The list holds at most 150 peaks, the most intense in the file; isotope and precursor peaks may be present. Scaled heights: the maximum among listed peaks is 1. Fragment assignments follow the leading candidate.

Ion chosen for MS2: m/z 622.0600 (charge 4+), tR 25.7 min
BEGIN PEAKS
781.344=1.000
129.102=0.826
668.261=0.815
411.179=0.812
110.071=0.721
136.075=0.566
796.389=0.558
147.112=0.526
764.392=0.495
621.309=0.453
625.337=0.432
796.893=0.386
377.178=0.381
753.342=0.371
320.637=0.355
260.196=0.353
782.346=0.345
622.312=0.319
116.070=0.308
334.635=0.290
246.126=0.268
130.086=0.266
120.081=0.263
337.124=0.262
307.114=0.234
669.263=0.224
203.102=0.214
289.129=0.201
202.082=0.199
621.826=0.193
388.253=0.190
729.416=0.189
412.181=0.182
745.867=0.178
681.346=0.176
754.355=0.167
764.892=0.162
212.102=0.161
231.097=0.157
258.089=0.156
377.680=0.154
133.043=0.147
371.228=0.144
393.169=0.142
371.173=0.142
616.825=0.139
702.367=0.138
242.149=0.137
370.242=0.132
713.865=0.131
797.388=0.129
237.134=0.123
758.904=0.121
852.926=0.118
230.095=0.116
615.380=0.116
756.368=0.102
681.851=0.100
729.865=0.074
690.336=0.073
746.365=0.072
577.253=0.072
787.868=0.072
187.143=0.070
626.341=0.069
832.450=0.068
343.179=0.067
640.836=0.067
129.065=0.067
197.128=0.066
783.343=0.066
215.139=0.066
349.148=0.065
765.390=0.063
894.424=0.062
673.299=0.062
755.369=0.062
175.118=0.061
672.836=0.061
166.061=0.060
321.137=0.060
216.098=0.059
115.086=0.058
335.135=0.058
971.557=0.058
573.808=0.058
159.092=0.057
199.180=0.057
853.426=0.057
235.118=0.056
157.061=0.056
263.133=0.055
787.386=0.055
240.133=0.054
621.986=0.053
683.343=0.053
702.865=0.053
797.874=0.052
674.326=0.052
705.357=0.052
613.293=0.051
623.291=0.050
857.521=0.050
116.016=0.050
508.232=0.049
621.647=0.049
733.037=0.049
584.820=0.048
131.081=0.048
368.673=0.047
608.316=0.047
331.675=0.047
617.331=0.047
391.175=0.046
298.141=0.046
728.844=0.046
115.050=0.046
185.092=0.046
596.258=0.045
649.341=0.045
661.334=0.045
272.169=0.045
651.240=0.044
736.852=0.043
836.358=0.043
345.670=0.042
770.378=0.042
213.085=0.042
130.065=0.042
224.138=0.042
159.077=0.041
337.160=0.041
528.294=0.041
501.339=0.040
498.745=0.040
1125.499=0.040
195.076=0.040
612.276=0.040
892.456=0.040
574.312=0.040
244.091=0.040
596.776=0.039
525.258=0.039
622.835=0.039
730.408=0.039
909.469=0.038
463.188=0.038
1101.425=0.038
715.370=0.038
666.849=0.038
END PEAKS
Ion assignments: 110.071 [Imm-H], 129.102 [y1-H2O], 130.086 [y1-NH3], 133.043 [a1], 147.112 [y1], 187.143 [int IT-CO], 197.128 [int IT-H2O], 203.102 [int TE-CO], 213.085 [int TE-H2O], 215.139 [int IT], 216.098 [int EN-CO], 230.095 [int PC[Carbamidomethyl]-CO], 231.097 [int TE], 235.118 [int HP], 242.149 [int IQ], 244.091 [int EN], 246.126 [a2], 258.089 [int PC[Carbamidomethyl]], 260.196 [y2], 334.635 [b5++], 335.135 [b5++ isotope], 370.242 [y3-H2O], 371.173 [int PC[Carbamidomethyl]I], 371.228 [y3-NH3], 388.253 [y3], 391.175 [b6++], 393.169 [b3-H2O], 411.179 [b3], 412.181 [b3 isotope], 501.339 [y4], 508.232 [b4], 584.820 [y10-CH4SO++], 608.316 [y10-NH3++], 615.380 [y5], 616.825 [y10++], 617.331 [y10++ isotope], 649.341 [y11-CH4SO++], 668.261 [b5], 669.263 [b5 isotope], 672.836 [y11-NH3++], 681.346 [y11++], 681.851 [y11++ isotope], 713.865 [y12-CH4SO++], 729.416 [y6], 736.852 [y12-H2O++], 745.867 [y12++], 746.365 [y12++ isotope], 764.392 [y13-CH4SO++], 764.892 [y13-CH4SO++ isotope], 765.390 [y13-CH4SO++ 2nd isotope], 781.344 [b6], 782.346 [b6 isotope], 783.343 [b6 2nd isotope], 787.386 [y13-H2O++], 787.868 [y13-NH3++], 796.389 [y13++], 796.893 [y13++ isotope], 797.388 [y13++ 2nd isotope], 852.926 [y14++], 853.426 [y14++ isotope], 857.521 [y7], 894.424 [b7], 909.469 [y15++], 971.557 [y8]
Candidates:
1) C[Carbamidomethyl]IHPC[Carbamidomethyl]IITEENM[Oxidation]NKNNIQLK (prob. 0.90)
Modified residues: carbamidomethylation on C1, carbamidomethylation on C5 and oxidation on M12
Calculated mass: 2484.1923 Da
Matched intensity: 59%
Cleavages seen: 16 of 19
From protein: Complement factor H-related protein 4 (CFHR4, Q92496)
Precursor neutral mass: 2484.211 Da
Order not shown by the fragments: C1-H3, N11-M12

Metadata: The sample is from Homo sapiens. Sample details: material: urine; clinical group: healthy; extract: protein fraction (ultrafiltration retentate, digested); fraction: fraction 7-9; method: LC-MS/MS, Q Exactive. Frag. method: HCD.